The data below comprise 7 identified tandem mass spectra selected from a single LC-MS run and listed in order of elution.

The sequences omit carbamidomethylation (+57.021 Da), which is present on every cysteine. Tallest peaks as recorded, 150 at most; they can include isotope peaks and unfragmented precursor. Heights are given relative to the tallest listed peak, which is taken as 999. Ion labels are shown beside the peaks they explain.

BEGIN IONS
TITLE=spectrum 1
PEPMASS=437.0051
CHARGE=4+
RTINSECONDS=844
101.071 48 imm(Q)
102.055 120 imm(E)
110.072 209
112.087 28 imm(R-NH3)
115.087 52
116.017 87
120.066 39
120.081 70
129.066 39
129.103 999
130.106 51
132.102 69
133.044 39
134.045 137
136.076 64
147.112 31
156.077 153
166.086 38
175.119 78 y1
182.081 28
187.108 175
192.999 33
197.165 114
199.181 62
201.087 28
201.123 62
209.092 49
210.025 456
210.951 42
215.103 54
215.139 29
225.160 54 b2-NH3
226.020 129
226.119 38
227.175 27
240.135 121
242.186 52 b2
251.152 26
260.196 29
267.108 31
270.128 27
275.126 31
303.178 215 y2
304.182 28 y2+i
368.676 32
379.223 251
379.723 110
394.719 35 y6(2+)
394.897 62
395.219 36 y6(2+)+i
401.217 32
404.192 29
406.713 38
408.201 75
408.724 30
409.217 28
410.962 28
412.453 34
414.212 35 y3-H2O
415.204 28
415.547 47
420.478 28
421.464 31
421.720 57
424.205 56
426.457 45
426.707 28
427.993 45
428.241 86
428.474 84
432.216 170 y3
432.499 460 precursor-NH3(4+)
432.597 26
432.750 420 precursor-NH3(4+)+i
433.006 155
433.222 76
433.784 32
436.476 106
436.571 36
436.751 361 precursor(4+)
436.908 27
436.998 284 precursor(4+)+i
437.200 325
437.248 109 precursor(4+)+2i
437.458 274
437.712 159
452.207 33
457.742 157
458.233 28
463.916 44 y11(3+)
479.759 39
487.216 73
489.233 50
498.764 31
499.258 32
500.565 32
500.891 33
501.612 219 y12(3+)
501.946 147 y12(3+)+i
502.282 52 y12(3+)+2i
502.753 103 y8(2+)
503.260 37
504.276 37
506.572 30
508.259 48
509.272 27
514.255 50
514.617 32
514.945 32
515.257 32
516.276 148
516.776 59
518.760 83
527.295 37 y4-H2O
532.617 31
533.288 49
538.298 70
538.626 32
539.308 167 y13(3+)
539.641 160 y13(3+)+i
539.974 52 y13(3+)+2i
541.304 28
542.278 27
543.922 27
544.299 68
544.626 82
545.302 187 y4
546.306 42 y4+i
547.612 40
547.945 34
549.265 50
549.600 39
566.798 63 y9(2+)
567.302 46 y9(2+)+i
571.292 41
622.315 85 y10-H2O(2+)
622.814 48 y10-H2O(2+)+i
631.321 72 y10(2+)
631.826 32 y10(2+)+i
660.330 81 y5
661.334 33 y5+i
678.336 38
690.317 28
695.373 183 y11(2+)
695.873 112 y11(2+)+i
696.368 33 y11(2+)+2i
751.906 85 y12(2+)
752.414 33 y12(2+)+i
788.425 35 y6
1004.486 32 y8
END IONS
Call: KILKEKSEKDLEQR at M+1
Probability correct: 0.90

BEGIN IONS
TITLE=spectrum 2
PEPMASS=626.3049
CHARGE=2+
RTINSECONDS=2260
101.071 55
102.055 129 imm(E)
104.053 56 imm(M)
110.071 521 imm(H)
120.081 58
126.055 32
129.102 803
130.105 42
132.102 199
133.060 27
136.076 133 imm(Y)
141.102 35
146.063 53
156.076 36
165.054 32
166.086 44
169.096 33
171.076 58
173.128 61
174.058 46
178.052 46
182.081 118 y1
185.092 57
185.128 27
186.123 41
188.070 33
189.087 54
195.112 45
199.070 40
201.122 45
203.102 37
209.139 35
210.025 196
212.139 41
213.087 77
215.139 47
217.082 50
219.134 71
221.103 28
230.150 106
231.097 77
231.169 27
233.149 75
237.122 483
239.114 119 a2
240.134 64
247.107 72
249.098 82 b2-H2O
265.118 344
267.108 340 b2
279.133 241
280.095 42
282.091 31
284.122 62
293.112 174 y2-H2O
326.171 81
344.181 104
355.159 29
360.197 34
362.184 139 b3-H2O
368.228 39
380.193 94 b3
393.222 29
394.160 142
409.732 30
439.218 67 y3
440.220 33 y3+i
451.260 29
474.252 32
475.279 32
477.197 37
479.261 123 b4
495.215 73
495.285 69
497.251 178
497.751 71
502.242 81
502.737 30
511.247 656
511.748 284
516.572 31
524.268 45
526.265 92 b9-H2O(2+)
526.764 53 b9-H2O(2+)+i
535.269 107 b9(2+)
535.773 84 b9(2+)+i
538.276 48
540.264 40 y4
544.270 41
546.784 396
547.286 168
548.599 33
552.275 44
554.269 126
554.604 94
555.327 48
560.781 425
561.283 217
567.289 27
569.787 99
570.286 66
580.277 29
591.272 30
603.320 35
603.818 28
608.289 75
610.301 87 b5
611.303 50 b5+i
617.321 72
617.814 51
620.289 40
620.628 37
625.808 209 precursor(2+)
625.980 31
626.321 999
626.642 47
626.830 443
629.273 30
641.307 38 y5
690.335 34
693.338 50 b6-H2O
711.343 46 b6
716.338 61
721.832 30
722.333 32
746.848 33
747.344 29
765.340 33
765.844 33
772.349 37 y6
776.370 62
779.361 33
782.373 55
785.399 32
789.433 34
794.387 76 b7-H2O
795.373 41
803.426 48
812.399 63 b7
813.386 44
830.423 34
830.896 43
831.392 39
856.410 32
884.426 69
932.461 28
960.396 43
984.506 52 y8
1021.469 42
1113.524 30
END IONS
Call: HELVMTTKEY at M+1
Probability correct: 0.90

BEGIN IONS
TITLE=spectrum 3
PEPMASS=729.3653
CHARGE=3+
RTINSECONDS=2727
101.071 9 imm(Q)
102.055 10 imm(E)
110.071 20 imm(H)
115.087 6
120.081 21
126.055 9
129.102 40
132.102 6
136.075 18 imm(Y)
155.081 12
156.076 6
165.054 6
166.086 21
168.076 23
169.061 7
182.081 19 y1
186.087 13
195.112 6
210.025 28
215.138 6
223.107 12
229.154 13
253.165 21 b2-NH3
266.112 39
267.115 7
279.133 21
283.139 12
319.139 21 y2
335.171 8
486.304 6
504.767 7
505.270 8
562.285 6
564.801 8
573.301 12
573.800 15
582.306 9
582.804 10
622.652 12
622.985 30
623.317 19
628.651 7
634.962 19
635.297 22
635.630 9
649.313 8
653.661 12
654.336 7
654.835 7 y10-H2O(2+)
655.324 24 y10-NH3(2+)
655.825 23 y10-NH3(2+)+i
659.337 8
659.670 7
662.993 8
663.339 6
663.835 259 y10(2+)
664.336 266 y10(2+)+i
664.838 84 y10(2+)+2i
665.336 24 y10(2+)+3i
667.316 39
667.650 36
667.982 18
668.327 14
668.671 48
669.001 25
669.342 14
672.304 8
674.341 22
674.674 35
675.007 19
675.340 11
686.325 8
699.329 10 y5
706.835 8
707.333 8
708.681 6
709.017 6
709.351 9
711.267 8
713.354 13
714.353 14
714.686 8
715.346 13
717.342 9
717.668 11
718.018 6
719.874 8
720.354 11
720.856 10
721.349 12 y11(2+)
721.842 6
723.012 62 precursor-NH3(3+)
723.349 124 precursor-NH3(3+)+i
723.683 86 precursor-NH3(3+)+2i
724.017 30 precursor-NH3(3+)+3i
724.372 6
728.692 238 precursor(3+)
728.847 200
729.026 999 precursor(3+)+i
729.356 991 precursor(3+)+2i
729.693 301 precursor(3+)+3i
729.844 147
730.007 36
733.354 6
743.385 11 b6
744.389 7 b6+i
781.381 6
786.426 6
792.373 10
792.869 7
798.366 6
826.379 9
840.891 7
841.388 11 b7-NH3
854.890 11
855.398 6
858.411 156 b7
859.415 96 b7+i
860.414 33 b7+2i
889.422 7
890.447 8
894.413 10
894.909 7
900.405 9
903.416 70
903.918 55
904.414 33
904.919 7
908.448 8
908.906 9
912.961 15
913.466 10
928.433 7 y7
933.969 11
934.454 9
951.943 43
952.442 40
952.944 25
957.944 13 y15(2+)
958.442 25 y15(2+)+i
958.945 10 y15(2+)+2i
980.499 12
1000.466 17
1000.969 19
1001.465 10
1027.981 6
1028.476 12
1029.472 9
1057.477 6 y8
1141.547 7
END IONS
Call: IRVNMEDLREQTHSRHY at M+2
Probability correct: 0.99

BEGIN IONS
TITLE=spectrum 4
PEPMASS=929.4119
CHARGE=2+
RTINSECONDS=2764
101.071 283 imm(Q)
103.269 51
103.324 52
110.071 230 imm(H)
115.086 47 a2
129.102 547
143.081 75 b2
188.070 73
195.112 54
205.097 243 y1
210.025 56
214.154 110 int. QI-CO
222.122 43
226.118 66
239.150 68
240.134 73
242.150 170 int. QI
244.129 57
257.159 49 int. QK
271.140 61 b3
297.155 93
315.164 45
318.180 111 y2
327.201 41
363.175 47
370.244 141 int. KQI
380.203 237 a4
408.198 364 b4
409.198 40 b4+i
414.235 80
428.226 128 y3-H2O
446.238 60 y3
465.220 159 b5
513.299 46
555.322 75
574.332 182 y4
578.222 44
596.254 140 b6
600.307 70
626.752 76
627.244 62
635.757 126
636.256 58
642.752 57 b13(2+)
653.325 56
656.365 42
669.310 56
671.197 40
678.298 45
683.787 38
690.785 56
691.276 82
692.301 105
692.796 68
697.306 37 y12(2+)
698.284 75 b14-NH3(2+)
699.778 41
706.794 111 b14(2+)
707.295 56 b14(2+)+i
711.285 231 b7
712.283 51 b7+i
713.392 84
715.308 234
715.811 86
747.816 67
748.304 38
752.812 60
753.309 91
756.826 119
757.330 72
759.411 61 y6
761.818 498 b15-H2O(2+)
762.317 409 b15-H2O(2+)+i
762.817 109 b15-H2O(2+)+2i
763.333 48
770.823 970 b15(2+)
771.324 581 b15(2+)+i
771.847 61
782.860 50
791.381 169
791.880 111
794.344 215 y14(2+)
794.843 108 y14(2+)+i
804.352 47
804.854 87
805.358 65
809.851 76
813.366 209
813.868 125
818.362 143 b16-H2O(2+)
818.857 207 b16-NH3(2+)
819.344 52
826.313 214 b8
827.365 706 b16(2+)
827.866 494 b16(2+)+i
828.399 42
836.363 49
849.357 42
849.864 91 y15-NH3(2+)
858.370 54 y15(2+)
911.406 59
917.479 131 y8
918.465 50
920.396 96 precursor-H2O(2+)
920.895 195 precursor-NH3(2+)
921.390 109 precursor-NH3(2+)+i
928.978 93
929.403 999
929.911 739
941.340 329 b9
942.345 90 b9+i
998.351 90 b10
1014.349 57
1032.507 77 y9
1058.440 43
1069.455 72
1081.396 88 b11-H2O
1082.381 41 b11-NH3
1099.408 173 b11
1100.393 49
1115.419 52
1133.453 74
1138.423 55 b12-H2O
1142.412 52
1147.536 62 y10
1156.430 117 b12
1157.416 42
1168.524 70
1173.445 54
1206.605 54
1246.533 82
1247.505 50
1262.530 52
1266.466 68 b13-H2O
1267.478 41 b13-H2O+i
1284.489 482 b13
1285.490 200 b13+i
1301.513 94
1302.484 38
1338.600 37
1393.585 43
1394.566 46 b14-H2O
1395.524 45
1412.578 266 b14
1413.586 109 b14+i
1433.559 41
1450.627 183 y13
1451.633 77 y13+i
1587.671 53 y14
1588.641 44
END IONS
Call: AAQHGMDDDGTGQKQIW
Probability correct: 0.99

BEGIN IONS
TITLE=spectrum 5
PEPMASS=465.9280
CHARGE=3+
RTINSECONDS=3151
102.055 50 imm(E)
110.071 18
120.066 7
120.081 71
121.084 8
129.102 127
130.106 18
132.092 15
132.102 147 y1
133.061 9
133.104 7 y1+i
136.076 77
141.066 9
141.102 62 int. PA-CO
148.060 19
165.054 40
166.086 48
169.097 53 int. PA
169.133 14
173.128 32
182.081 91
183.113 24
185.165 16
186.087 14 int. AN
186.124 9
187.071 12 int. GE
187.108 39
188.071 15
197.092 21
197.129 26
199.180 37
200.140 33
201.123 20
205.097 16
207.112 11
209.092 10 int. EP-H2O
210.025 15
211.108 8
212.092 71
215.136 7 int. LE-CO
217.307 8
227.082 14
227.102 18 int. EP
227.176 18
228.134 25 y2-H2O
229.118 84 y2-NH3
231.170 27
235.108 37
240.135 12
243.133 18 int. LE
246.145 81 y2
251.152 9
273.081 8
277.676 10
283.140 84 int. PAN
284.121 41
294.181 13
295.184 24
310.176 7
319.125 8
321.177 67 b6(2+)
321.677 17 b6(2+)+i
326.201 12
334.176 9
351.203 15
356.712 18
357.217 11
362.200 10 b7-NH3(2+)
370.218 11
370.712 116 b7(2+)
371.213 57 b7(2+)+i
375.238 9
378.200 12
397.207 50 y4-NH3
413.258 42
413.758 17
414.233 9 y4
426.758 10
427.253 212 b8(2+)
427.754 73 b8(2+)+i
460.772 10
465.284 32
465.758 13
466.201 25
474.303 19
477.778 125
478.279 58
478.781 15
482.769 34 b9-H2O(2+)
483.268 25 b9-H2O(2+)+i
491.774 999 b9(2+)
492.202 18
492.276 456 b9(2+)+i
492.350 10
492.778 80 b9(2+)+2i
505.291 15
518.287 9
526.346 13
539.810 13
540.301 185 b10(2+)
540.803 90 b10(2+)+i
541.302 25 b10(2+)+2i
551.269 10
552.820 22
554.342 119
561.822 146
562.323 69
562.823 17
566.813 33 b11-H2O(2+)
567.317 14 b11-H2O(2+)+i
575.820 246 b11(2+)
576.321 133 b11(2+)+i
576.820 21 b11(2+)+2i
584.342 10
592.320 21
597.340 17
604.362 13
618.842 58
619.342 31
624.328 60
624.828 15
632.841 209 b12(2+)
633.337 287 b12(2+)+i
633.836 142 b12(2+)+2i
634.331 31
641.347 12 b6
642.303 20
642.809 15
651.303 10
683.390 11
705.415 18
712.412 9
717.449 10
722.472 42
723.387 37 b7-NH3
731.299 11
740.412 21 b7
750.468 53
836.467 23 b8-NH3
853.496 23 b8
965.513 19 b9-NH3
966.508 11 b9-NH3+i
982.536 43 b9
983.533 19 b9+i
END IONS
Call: RRAAGEVLEPANL
Probability correct: 0.99

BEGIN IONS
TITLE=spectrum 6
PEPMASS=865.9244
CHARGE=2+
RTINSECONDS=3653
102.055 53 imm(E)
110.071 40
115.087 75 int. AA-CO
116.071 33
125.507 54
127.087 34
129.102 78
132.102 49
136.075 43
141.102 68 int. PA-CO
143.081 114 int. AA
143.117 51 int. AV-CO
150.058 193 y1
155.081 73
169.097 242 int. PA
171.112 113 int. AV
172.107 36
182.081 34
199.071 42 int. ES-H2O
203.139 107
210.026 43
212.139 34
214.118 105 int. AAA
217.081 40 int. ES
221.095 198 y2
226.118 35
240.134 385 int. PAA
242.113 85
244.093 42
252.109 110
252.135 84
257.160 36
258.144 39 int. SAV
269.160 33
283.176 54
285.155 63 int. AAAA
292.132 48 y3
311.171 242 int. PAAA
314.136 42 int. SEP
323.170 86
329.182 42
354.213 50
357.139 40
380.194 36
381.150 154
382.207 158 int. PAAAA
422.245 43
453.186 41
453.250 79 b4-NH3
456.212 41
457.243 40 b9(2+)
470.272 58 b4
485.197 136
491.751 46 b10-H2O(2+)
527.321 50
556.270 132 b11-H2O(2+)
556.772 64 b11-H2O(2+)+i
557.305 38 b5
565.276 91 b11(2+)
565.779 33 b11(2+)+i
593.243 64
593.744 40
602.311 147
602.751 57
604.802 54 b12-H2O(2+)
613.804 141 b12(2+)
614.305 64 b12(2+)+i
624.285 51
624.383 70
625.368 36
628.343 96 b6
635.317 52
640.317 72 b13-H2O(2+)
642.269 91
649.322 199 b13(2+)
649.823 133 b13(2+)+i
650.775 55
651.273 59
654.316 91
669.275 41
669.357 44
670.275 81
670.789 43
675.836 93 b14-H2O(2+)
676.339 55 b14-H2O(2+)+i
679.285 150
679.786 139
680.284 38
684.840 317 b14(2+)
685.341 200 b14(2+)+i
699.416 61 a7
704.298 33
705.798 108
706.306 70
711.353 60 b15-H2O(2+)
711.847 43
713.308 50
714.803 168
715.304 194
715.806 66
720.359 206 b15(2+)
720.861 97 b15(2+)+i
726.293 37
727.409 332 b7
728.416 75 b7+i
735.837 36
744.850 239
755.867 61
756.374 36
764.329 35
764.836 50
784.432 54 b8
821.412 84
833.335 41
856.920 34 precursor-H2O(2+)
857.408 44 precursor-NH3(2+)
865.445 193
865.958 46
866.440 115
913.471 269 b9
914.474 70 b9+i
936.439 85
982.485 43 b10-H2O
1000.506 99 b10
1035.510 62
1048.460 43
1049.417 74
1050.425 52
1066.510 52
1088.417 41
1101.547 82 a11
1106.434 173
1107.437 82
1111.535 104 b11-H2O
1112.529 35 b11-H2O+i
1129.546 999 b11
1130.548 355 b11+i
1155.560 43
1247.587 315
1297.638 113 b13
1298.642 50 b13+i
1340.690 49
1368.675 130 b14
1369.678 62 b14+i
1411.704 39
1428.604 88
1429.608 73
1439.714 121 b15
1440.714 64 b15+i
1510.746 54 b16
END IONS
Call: RALESAVGESEPAAAAAM
Probability correct: 0.99

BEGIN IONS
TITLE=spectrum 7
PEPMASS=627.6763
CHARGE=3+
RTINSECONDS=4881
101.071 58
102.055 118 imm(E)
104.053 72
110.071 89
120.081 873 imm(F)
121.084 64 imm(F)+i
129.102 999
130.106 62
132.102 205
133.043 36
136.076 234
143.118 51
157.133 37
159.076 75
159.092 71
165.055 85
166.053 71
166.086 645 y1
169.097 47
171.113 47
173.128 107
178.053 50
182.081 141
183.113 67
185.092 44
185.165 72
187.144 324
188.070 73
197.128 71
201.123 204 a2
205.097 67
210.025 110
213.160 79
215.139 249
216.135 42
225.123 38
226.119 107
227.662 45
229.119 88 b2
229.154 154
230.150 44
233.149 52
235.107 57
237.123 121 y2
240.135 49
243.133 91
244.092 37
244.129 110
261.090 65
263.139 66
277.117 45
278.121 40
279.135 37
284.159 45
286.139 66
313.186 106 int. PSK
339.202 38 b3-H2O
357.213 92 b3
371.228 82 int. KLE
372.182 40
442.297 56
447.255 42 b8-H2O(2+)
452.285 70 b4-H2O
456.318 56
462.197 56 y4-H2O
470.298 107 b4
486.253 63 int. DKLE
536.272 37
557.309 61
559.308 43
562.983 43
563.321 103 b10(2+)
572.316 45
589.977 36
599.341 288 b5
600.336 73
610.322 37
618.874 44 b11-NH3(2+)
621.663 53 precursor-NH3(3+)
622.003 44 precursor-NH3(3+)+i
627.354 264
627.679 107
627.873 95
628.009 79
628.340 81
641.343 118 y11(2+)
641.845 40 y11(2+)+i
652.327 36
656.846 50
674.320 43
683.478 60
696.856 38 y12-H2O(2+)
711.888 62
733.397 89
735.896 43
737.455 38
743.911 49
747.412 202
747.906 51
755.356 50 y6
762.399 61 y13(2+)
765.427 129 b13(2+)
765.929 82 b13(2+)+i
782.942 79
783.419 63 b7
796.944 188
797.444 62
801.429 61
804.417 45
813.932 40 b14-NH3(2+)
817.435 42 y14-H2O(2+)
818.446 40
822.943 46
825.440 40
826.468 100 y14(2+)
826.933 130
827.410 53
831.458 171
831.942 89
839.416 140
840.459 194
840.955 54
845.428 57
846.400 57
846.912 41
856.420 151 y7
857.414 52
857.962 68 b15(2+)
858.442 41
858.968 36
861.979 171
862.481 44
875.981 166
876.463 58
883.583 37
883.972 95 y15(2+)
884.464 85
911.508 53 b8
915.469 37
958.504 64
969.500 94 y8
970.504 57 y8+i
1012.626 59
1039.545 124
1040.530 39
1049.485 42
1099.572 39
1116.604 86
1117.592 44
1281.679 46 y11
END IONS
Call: LDKLEPSKITKFENAF at M+1
Probability correct: 0.99

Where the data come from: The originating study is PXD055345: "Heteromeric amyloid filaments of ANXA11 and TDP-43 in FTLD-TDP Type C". Source organism: Homo sapiens. Conditions of this sample: material: prefrontal cortex, sarkosyl-insoluble filament extract; clinical group: FTLD-TDP type C; extract: sarkosyl-insoluble, chymotrypsin digest; fraction: 1. Digestion enzyme: chymotrypsin. Mass spectrometer: Q Exactive Plus. Fragmentation method: HCD.